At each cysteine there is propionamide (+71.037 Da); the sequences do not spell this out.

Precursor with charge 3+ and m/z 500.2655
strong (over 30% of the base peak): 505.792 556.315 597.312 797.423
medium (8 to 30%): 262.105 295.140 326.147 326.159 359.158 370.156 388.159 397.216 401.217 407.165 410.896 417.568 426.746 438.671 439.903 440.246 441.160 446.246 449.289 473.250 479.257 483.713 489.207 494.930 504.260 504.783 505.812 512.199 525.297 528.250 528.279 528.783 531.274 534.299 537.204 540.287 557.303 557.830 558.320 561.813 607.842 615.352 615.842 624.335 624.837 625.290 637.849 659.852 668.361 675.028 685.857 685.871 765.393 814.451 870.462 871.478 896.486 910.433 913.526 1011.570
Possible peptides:
1. YSHTPVSLGRPER [high, 99%]
Elemental formula: C65H103N21O20
Error: +3.9 ppm
Matched intensity: 46%
Bond coverage: 7 of 12
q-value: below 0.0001
Species: Homo sapiens
Order taken from the database: S7-R10, P11-R13
What each peak is:
m/z 556.315: y10²⁺
m/z 505.792: y9²⁺
m/z 597.312: y5-NH3
m/z 797.423: y7-NH3
m/z 814.451: y7
m/z 668.361: y12²⁺
m/z 388.159: b3
m/z 624.837: y11²⁺
m/z 615.842: y11-H2O²⁺
m/z 489.207: b4
m/z 540.287: y4-NH3
m/z 401.217: y3
m/z 659.852: y12-NH3²⁺
m/z 896.486: y8-NH3
m/z 913.526: y8
m/z 370.156: b3-H2O
m/z 326.147: int SHT

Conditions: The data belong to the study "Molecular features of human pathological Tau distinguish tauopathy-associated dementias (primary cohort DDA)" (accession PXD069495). Sampled organism(s): Homo sapiens. Sample details: material: cerebral cortex; clinical group: Alzheimer disease; extract: sarkosyl-insoluble fraction. The peptides come from proteins digested with trypsin. MS instrument: timsTOF Pro.